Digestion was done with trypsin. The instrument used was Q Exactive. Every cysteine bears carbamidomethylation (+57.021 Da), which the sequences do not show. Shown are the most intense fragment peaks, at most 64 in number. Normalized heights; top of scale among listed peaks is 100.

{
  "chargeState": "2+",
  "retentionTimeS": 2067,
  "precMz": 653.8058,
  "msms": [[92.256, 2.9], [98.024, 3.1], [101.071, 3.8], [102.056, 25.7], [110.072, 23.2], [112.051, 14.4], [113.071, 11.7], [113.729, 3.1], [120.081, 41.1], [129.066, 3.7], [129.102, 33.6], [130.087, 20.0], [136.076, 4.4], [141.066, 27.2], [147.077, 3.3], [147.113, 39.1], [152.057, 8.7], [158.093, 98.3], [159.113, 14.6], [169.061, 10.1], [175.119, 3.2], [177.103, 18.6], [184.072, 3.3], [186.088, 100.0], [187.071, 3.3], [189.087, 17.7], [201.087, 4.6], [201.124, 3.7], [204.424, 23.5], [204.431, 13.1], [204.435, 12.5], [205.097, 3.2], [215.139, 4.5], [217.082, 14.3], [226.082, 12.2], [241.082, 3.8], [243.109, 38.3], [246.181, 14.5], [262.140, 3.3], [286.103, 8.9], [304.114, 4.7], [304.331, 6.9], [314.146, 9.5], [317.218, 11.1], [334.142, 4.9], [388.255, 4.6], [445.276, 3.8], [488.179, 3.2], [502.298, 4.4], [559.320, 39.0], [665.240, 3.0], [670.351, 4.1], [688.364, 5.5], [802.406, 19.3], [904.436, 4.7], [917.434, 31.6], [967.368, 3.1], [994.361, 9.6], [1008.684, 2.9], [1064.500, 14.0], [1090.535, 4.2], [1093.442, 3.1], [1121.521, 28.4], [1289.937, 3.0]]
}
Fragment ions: 101.071 [int AG-CO] | 102.056 [immonium E] | 120.081 [immonium F] | 129.066 [int AG] | 129.102 [y1-H2O] | 130.087 [y1-NH3] | 147.113 [y1] | 158.093 [a2] | 169.061 [b2-NH3] | 177.103 [int GF-CO] | 186.088 [b2] | 187.071 [int EG] | 205.097 [int GF] | 226.082 [b3-NH3] | 243.109 [b3] | 246.181 [y2] | 317.218 [y3] | 388.255 [y4] | 445.276 [y5] | 488.179 [b5-NH3] | 502.298 [y6] | 559.320 [y7] | 670.351 [y8-H2O] | 688.364 [y8] | 802.406 [y9] | 917.434 [y10] | 1064.500 [y11] | 1121.521 [y12]
Suggested sequence: NAGFDNEGGGAAVK (very strong, 99%)
Mods: none; Mass error: +1.6 ppm; Cleavages seen: 12 of 13; Neutral mass: 1305.597 Da; Order not shown by the fragments: N1-A2